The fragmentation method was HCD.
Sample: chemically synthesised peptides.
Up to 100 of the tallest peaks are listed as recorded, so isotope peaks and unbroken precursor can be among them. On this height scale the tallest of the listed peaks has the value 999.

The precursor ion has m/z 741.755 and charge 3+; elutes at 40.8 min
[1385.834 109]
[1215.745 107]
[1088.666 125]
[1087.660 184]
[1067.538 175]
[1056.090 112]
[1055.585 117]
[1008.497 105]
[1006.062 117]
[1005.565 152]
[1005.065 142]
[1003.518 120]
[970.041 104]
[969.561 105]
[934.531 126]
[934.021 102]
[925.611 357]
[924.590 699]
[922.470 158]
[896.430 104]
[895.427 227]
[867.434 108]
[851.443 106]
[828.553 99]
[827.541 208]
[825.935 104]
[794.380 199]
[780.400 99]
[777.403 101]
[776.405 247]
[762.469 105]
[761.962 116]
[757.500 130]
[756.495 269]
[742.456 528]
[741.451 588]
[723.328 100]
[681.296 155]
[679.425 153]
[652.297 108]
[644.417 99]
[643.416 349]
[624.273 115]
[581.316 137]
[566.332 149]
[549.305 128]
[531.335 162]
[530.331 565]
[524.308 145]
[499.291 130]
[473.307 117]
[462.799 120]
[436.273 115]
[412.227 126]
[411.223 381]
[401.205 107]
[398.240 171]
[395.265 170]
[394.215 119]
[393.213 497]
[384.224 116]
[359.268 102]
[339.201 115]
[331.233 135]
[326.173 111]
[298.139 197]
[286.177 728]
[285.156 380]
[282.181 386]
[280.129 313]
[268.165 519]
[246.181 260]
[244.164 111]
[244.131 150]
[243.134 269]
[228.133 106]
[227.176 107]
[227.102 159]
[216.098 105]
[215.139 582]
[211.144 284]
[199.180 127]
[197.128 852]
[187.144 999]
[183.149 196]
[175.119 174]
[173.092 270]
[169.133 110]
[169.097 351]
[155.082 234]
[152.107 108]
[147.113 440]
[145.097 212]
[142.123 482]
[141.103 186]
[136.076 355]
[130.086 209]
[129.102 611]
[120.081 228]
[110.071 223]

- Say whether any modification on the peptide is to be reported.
  No, none.

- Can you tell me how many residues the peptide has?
  21 amino acid residues.

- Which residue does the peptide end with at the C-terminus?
  Lysine, written K.

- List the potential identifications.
  * ITAASQEHGLKYPALIGNLVK (prob. 99%)

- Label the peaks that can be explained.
  187.144 [a2], 197.128 [b2-H2O], 286.177 [b3], 924.590 [y9], 129.102 [y1-H2O], 215.139 [b2], 530.331 [y5], 268.165 [b3-H2O], 147.113 [y1], 282.181 [internal PAL], 285.156 [internal IGN], 136.076 [immonium Y], 169.097 [internal PA], 643.416 [y6], 173.092 [internal TA], 756.495 [y7], 246.181 [y2], 155.082 [internal TA-H2O], 895.427 [b9], 110.071 [immonium H], 145.097 [internal TA-CO], 130.086 [y1-NH3], 827.541 [y8], 141.103 [internal PA-CO], 1087.660 [y10], 398.240 [internal LIGN], 395.265 [internal PALI], 531.335 [y5 M+1], 1005.565 [y19++ M+1], 244.131 [internal TAA], 566.332 [internal PALIGN], 1005.065 [y19++], 757.500 [y7 M+1], 199.180 [internal LI-CO], 934.531 [y17++ M+1], 1088.666 [y10 M+1], 462.799 [y9++], 1006.062 [y19++ M+2], 1055.585 [y20++], 473.307 [y4], 761.962 [y14++], 384.224 [internal GNLV], 339.201 [b4-H2O], 1056.090 [y20++ M+1], 1385.834 [y13], 867.434 [a9], 1215.745 [y11], 227.176 [internal LI], 228.133 [internal NL], 216.098 [internal SQ], 762.469 [y14++ M+1], 896.430 [b9 M+1], 359.268 [y3], 934.021 [y17++], 644.417 [y6 M+1]

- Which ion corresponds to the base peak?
  The signal at m/z 187.144 corresponds to a2, namely the first 2 residues (IT), charge 1+, minus CO.

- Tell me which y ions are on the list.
  y1, y2, y3, y4, y5, y6, y7, y8, y9, y10, y11, y13, y14, y17, y19 and y20.